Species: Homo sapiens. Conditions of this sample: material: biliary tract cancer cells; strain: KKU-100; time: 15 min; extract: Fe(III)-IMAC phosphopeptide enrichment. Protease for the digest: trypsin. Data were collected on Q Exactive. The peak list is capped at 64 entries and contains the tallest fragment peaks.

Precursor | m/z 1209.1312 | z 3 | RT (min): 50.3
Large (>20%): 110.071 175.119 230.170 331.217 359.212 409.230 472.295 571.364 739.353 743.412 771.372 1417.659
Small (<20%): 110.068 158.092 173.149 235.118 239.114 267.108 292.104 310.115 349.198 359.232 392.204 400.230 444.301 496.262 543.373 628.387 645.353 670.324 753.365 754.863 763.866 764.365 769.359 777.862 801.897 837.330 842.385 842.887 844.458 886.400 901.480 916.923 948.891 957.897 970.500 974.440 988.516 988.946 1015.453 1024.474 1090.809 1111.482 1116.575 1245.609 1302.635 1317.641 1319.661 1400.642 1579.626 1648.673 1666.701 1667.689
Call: (+229.16)-ELVGDTGSQEGDHEPS(+79.97)GS(+79.97)ET(+79.97)EEDTSSSPHR
Probability correct: 90%
Calculated mass: 3624.3655 Da; Share of listed intensity explained: 73%; Order taken from the database: P15-E22, P28-H29
What each peak is: imm. H = 110.071, b5 = 743.412, b1 = 359.212, intact tag = 230.170, y1 = 175.119, b2 = 472.295, b3 = 571.364, b12 = 1417.659, y7 = 771.372, a1 = 331.217, y3 = 409.230, b13 2+ = 777.862, y8 = 886.400, b9 = 1116.575, b10 = 1245.609, b14 2+ isotope = 842.887, y4 = 496.262, b14 2+ = 842.385, b7 = 901.480, b8 = 988.516, b6 = 844.458, a2 = 444.301, y3-NH3 = 392.204, internal HE-CO = 239.114, internal PH = 235.118, y1-NH3 = 158.092, internal HE = 267.108, internal GDH = 310.115, y6 = 670.324, y7-H2O = 753.365, b12-NH3 = 1400.642, b4 = 628.387, b11 = 1302.635, b8-H2O = 970.500, a3 = 543.373